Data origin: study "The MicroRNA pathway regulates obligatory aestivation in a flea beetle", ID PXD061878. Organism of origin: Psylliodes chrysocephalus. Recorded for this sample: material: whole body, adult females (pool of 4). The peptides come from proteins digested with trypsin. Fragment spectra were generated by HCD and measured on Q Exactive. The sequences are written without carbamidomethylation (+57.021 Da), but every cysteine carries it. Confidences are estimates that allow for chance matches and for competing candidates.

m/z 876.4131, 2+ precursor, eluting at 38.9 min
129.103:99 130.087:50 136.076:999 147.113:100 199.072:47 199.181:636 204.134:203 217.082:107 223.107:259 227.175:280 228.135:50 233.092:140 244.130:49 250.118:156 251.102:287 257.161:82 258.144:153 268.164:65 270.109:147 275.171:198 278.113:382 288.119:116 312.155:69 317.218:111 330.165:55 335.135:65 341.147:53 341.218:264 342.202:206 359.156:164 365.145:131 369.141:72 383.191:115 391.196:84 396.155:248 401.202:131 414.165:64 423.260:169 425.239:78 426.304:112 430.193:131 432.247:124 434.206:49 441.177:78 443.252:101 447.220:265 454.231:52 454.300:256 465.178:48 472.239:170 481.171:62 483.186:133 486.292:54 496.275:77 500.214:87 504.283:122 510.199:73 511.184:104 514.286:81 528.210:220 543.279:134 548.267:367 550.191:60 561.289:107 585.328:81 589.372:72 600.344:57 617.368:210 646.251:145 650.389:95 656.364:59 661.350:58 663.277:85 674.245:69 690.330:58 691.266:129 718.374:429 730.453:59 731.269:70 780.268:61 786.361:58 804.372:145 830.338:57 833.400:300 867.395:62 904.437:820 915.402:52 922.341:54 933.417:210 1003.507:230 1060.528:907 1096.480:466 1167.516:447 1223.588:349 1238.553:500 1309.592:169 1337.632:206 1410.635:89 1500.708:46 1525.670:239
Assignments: y1 +K at 147.11 | y2 +G at 204.13 | y3 +I at 317.22 | y4 +D at 432.25 | y5 +E at 561.29 | y6 +E at 690.33 | y7 +N at 804.37 | y8 +E at 933.42 | y9 +Y at 1096.48 | y10 +A at 1167.52 | y11 +A at 1238.55 | y12 +A at 1309.59 | y13 +T at 1410.64 | y14 +D at 1525.67 | b2 +LI at 227.18 | b3 +D at 342.20 | b4 +T at 443.25 | b5 +A at 514.29 | b6 +A at 585.33 | b7 +A at 656.36 | y1-H2O at 129.10 | y1-NH3 at 130.09 | y5-H2O at 543.28 | y7-H2O at 786.36 | y8-H2O at 915.40 | b4-H2O at 425.24 | b5-H2O at 496.28 | a2 at 199.18 | a5 at 486.29 | internal TAA at 244.13 | internal DTA-H2O at 270.11 | internal DTA at 288.12 | internal IDT-H2O at 312.16 | internal IDT at 330.17 | internal DTAA at 359.16 | internal IDTA at 401.20 | imm. Y at 136.08
Proposed sequence: LIDTAAAYENEEDIGK - 90%
Modified residues: none; Monoisotopic mass: 1750.8261 Da; Precursor mass error: -8.3 ppm; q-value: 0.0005; Stretches of unproven order: none